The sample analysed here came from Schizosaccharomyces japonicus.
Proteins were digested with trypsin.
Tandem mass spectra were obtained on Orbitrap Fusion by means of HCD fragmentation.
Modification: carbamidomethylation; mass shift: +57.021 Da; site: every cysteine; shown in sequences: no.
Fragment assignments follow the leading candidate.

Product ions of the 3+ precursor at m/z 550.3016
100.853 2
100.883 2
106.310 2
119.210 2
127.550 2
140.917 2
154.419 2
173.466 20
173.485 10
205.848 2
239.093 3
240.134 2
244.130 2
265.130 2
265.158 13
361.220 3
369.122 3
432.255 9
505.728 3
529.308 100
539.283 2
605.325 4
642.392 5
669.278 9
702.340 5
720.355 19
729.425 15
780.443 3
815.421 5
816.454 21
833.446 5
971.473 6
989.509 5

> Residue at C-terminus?
Residue: arginine (R).

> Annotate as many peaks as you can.
361.220: y3 +SVR, 432.255: y4 +A, 529.308: y5 +P, 265.158: y5²⁺, 642.392: y6 +L, 729.425: y7 +S, 816.454: y8 +S, 605.325: b6, 720.355: b7 +D, 833.446: b8 +I, 240.134: b3-H2O, 702.340: b7-H2O, 815.421: b8-H2O

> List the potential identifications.
LGSLAYDISSLPASVR [99%]

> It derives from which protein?
Nucleosome assembly protein Nap1 (nap1, B6K249), residues 54 to 69.